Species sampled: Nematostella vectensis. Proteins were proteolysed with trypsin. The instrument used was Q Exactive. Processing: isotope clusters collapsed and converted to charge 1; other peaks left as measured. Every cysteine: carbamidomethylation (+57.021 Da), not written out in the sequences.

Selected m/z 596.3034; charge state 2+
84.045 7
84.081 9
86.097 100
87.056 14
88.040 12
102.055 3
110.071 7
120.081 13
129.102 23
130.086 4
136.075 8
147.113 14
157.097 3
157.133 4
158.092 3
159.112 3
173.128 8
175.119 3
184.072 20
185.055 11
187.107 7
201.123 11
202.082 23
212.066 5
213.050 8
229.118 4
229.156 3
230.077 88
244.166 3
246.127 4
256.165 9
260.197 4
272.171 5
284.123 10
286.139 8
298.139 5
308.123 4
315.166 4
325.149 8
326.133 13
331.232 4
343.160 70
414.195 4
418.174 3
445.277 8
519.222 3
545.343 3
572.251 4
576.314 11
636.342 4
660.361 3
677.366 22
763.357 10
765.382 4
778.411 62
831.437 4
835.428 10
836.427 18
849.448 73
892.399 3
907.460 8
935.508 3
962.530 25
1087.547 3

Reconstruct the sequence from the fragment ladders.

The precursor's neutral mass is 1190.592 Da, given m/z 596.3034 and charge 2+.

y ladder from the C-terminus, baseline water + proton = 19.018:
y1 147.113: +128.095 = K
y2 260.197: +113.084 = L/I
y3 331.232: +71.035 = A
y4 445.277: +114.045 = N
y5 576.314: +131.037 = M
y6 677.366: +101.052 = T
y7 778.411: +101.045 = T
y8 849.448: +71.037 = A
y9 962.530: +113.082 = L/I
Interval from the last y ion to the full peptide (MH+): 229.07 = a gap, perhaps D + N

Beginning at a proton (1.007), read the b ions from the N-terminus:
b2 230.077: +229.070 = a gap, perhaps D + N
b3 343.160: +113.083 = L/I
b4 414.195: +71.035 = A

So far the sequence reads [gap 229.070]LATTMNALK, with masses in place of the unread parts. Read L as L or I.

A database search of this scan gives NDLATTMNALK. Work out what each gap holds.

- ND: calculated 229.070, observed 229.070
Total: 1190.597 Da calculated, 1190.592 Da from the precursor.

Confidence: confident, 99%
Fragment matches: 147.113 [y1] | 260.197 [y2] | 331.232 [y3] | 445.277 [y4] | 576.314 [y5] | 677.366 [y6] | 778.411 [y7] | 849.448 [y8] | 962.530 [y9] | 230.077 [b2] | 343.160 [b3] | 414.195 [b4] | 129.102 [y1-H2O] | 130.086 [y1-NH3] | 831.437 [y8-H2O] | 212.066 [b2-H2O] | 213.050 [b2-NH3] | 325.149 [b3-H2O] | 326.133 [b3-NH3] | 87.056 [a1] | 202.082 [a2] | 315.166 [a3] | 201.123 [DL-CO internal] | 229.118 [DL internal] | 418.174 [TMNA internal] | 84.081 [K-NH3 immonium] | 86.097 [L/I immonium] | 88.040 [D immonium]